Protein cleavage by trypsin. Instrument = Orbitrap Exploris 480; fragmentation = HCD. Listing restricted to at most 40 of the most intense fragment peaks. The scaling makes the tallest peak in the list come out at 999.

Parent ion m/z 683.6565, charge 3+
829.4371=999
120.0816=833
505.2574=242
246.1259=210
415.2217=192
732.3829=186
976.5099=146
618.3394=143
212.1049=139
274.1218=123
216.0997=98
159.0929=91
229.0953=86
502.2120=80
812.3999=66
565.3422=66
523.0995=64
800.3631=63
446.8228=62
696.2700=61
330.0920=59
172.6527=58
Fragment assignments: {"505.2574": "y4+", "618.3394": "y5+ +I", "732.3829": "y6+ +N", "829.4371": "y7+ +P", "415.2217": "y7++", "976.5099": "y8+ +F", "274.1218": "b2+ +SW", "502.2120": "b4+ +NN", "812.3999": "y7-NH3+", "246.1259": "a2+", "212.1049": "internal-PN", "216.0997": "internal-NT", "229.0953": "internal-NN", "120.0816": "immonium F", "159.0929": "immonium W"}
Putative peptide: SWNNINTNEFPNIGSWR
Conf.: fairly confident, 90%
Precursor error: -1.2 ppm | Share of listed intensity explained: 89% | Cleavages seen: 7 of 16 | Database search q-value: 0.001 | Cleavage: one end was not made by the enzyme